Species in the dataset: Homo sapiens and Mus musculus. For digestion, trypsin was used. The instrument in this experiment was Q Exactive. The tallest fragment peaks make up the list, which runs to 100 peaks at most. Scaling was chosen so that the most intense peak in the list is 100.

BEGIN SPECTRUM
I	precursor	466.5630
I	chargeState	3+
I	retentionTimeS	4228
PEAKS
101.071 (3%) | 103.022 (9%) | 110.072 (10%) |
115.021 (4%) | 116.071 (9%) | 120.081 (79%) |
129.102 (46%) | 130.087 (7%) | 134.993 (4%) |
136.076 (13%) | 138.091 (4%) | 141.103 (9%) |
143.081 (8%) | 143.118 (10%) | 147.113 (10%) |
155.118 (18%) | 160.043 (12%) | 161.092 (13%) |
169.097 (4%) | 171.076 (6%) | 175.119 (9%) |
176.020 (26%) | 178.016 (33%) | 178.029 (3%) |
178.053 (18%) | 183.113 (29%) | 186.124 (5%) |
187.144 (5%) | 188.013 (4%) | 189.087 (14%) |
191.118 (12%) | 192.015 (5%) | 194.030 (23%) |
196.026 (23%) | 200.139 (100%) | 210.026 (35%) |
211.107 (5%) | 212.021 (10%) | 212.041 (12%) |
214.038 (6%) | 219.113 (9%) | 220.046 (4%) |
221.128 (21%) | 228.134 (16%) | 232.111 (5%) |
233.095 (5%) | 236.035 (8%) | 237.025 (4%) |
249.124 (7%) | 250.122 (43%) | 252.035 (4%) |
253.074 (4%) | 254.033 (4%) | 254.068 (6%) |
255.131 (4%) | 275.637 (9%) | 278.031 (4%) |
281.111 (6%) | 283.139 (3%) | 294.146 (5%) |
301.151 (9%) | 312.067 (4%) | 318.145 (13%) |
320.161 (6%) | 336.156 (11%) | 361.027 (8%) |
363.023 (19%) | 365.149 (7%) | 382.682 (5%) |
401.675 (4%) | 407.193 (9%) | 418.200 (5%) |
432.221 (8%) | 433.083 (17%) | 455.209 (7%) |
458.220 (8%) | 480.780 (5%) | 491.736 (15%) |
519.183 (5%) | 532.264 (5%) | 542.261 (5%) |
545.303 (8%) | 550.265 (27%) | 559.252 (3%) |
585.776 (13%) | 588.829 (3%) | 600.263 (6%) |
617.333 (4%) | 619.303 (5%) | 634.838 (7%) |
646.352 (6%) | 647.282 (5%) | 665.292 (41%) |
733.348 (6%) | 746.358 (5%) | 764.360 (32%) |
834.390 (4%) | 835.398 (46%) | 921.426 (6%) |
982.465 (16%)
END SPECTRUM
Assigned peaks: 147.11 -> y1 +K | 250.12 -> y2 +C | 365.15 -> y3 +D | 550.27 -> y5 +GK | 275.64 -> y5(2+) | 665.29 -> y6 +D | 764.36 -> y7 +V | 382.68 -> y7(2+) | 835.40 -> y8 +A | 418.20 -> y8(2+) | 982.47 -> y9 +F | 491.74 -> y9(2+) | 542.26 -> y10(2+) +T | 585.78 -> y11(2+) +S | 228.13 -> b2 +NL | 129.10 -> y1-H2O | 130.09 -> y1-NH3 | 232.11 -> y2-H2O | 233.10 -> y2-NH3 | 647.28 -> y6-H2O | 211.11 -> b2-NH3 | 200.14 -> a2 | 161.09 -> ST-CO internal | 171.08 -> ST-H2O internal | 186.12 -> GK internal | 189.09 -> ST internal | 191.12 -> FA-CO internal | 219.11 -> FA internal | 221.13 -> TF-CO internal | 249.12 -> TF internal | 301.15 -> DGK internal | 318.15 -> STF-H2O internal | 320.16 -> TFA internal | 336.16 -> STF internal | 407.19 -> STFA internal | 120.08 -> Imm-F
Peptide: NLSTFAVDGKDCK
Probability correct: 99%
Other candidates: n/a
PTMs: none | Molecular formula: C59H96N16O21S | Calculated mass: 1396.6657 Da | Share of listed intensity explained: 55% | Cleavages seen: 10 of 12 | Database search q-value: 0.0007 | Observed mass: 1396.667 Da